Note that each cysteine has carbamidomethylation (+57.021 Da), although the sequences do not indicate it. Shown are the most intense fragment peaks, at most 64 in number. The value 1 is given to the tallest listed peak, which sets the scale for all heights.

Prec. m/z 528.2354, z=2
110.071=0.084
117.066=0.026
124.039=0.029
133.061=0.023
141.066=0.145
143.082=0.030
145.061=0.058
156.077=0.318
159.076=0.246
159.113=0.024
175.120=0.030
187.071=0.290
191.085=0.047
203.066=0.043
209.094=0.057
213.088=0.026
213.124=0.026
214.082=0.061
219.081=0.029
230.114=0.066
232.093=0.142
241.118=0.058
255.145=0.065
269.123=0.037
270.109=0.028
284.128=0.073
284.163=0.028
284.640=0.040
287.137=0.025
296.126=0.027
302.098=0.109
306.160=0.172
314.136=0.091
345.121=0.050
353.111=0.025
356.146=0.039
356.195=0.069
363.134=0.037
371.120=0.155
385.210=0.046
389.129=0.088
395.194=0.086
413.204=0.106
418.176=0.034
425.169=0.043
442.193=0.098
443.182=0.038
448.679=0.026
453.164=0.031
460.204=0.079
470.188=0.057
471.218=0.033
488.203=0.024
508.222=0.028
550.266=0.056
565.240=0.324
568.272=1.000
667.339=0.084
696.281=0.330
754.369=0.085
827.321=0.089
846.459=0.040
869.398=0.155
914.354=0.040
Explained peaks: y_1 at 156.077, y_2 at 255.145, y_3 at 356.195, y_4 at 471.218, y_5 at 568.272, y_5^2+ at 284.640, y_6 at 667.339, y_7 at 754.369, y_8 at 869.398, b_2 at 187.071, b_3 at 302.098, b_4 at 389.129, b_5 at 488.203, y_5-18 at 550.266, b_4-18 at 371.120, b_5-18 at 470.188, a_2 at 159.076, a_5 at 460.204, internal DS at 203.066, internal PD at 213.088, internal SVP at 284.163, internal PDT-18 at 296.126, internal PDT at 314.136, internal VPDT at 413.204, imm. H at 110.071
Possible peptides:
  GEDSVPDTVH	99%
Calculated monoisotopic mass: 1054.4567 Da
Explained intensity: 56%
Source protein: ATP-dependent RNA helicase DDX1 (DDX1, Q92499)
Residues: 433-442
Protein's organism: Homo sapiens
Observed mass: 1054.456 Da
Peptide ends: one end was not made by the enzyme

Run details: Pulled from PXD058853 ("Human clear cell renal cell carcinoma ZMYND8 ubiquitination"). The sample is from Homo sapiens. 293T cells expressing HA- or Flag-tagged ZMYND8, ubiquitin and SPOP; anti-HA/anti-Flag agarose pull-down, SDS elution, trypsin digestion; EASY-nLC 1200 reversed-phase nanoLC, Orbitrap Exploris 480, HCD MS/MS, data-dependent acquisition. The sample: strain: HEK293T; material: cell lysate immunoprecipitate; genotype: overexpression of tagged ZMYND8, ubiquitin and SPOP. Proteins were cut into peptides with trypsin. Multiply charged fragments may be listed at their singly charged m/z, since the data were charge-deconvoluted.